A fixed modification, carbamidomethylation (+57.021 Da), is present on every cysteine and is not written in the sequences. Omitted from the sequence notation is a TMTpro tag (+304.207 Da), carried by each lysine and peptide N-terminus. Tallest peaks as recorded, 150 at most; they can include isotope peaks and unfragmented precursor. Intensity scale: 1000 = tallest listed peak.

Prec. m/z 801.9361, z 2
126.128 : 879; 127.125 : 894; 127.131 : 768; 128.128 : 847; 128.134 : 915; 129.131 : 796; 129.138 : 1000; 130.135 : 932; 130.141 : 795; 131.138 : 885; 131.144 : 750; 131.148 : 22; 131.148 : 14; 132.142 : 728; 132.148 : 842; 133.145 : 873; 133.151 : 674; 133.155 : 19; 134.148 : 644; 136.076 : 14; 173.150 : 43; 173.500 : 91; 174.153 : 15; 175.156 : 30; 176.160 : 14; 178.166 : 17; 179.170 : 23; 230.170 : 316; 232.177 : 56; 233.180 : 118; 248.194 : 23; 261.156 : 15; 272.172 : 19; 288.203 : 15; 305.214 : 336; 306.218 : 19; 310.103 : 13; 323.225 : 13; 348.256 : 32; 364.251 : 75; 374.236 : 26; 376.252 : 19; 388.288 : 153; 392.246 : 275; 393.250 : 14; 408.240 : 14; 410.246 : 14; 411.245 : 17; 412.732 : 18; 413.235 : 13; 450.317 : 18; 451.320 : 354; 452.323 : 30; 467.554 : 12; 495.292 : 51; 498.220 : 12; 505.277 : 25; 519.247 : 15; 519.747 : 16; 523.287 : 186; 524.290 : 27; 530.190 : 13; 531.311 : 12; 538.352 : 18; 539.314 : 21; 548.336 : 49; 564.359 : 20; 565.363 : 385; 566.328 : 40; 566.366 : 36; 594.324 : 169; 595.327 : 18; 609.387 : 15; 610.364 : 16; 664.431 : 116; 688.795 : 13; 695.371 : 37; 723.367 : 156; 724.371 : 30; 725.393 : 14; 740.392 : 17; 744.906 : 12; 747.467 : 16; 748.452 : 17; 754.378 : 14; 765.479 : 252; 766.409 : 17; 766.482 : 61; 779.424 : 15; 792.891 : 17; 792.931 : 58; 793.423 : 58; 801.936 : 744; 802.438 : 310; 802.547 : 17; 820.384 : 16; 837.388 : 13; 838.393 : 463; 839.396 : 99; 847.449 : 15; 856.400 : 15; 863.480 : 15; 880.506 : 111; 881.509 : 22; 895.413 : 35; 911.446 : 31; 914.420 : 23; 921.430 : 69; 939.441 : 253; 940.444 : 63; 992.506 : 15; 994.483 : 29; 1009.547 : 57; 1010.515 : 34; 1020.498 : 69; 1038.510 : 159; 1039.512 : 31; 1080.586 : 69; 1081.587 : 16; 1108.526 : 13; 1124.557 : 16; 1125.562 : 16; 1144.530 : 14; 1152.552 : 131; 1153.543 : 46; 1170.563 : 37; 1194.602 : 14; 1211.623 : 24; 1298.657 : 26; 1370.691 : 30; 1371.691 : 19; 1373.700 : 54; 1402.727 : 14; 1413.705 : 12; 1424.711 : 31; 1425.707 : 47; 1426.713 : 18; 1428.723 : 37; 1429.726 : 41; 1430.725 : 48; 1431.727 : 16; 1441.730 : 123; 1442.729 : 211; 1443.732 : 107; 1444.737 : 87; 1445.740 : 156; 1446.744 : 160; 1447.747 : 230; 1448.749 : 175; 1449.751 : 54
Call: SMAEDTVNK (near certain, 99%)
PTMs: only the fixed ones | Explained intensity: 85% | Bonds covered: 8 of 8 | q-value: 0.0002 | Measured neutral mass: 1601.858 Da
Identified fragments:
* 451.320 = y1
* 565.363 = y2
* 664.431 = y3
* 765.479 = y4
* 880.506 = y5
* 1009.547 = y6
* 505.277 = y6++
* 1080.586 = y7
* 1211.623 = y8
* 392.246 = b1
* 523.287 = b2
* 594.324 = b3
* 723.367 = b4
* 838.393 = b5
* 939.441 = b6
* 1038.510 = b7
* 1152.552 = b8
* 548.336 = y2-NH3
* 747.467 = y4-H2O
* 748.452 = y4-NH3
* 374.236 = y4-H2O++
* 863.480 = y5-NH3
* 1194.602 = y8-NH3
* 820.384 = b5-H2O
* 921.430 = b6-H2O
* 1020.498 = b7-H2O
* 364.251 = a1
* 495.292 = a2
* 566.328 = a3
* 695.371 = a4
* 911.446 = a6
* 1010.515 = a7
* 1124.557 = a8
* 792.931 = prec-H2O++
* 793.423 = prec-NH3++
* 801.936 = prec++
* 305.214 = tag ion
* 126.128 = tag reporter
* 127.125 = tag reporter
* 127.131 = tag reporter
* 128.128 = tag reporter
* 128.134 = tag reporter
* 129.131 = tag reporter
* 129.138 = tag reporter
* 130.135 = tag reporter
* 130.141 = tag reporter
* 131.138 = tag reporter
* 131.144 = tag reporter
* 131.148 = tag reporter
* 131.148 = tag reporter
* 132.142 = tag reporter
* 132.148 = tag reporter
* 133.145 = tag reporter
* 133.151 = tag reporter
* 133.155 = tag reporter
* 134.148 = tag reporter
* 306.218 = tag ion isotope
* 393.250 = b1 isotope
* 452.323 = y1 isotope
* 524.290 = b2 isotope
* 566.366 = y2 isotope
* 595.327 = b3 isotope
* 724.371 = b4 isotope
* 766.482 = y4 isotope
* 802.438 = prec++ isotope
* 839.396 = b5 isotope
* 881.509 = y5 isotope
* 940.444 = b6 isotope
* 1039.512 = b7 isotope
* 1081.587 = y7 isotope
* 1125.562 = a8 isotope

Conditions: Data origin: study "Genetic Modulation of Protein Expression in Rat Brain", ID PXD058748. Taxon: Rattus norvegicus. Brain proteomes of two parental rat strains and 29 HXB/BXH recombinant inbred strains were profiled by TMT-based proteomics to map genetic regulation of protein expression. Runs are fractions of pooled TMT-labelled samples, so individual strains are mixed within each run. The sample: material: whole brain. The protein sample was treated with trypsin for digestion. These are HCD spectra acquired on Orbitrap Fusion.